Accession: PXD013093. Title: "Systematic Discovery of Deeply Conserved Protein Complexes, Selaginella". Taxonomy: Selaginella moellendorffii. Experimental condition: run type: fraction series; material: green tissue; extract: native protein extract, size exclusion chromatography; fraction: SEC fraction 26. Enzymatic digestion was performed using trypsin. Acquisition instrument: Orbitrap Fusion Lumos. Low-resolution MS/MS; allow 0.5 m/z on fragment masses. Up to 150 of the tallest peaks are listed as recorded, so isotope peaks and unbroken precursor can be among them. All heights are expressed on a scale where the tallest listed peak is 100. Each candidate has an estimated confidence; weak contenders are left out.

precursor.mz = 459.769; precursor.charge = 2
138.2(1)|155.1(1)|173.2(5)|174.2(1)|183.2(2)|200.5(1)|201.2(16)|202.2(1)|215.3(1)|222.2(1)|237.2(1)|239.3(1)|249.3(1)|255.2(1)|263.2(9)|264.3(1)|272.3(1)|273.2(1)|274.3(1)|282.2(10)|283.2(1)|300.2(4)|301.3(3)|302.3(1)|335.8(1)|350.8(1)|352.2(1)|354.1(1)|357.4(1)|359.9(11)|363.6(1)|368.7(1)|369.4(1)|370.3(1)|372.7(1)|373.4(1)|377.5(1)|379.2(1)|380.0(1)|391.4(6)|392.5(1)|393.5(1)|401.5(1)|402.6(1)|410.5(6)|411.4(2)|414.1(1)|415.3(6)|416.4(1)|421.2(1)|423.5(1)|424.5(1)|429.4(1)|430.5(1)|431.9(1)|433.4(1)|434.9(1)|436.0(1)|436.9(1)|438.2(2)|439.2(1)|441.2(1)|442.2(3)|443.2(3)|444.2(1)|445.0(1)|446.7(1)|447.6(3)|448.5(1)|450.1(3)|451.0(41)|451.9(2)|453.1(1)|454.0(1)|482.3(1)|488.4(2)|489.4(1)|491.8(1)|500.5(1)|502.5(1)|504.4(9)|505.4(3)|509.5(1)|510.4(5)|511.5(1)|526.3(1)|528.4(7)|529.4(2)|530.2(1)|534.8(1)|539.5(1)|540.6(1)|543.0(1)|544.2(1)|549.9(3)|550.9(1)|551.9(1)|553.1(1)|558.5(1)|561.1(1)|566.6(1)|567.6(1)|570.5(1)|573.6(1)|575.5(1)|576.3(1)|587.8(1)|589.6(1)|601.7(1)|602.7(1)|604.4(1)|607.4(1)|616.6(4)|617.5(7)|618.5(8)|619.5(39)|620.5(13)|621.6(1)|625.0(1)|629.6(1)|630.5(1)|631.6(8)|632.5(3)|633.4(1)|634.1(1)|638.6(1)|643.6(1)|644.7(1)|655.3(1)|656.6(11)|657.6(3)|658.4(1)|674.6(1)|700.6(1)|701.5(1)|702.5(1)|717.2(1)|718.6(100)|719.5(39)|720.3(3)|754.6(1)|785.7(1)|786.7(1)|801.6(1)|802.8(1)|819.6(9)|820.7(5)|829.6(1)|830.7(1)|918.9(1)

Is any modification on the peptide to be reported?
Nope.

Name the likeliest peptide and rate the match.
VTVDLKPF, 0.99

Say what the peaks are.
a2 (173.2), b2 (201.2), y2 (263.2), b3-H2O (282.2), b3 (300.2), y6^2 (359.9), y3 (391.4), y3+i (392.5), y7^2 (410.5), b4 (415.3), b4+i (416.4), precursor-H2O^2 (451.0), y4 (504.4), y4+i (505.4), b5-H2O (510.4), b5-H2O+i (511.5), b5 (528.4), b5+i (529.4), y5 (619.5), y5+i (620.5), b6 (656.6), b6+i (657.6), y6 (718.6), y6+i (719.5), y7 (819.6), y7+i (820.7)

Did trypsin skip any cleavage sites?
None present.

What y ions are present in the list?
y2, y3, y4, y5, y6 and y7.

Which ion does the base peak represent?
The signal at m/z 718.6 is annotated y6: the last 6 residues (VDLKPF), charge 1+.

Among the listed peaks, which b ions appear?
b2, b3, b4, b5 and b6.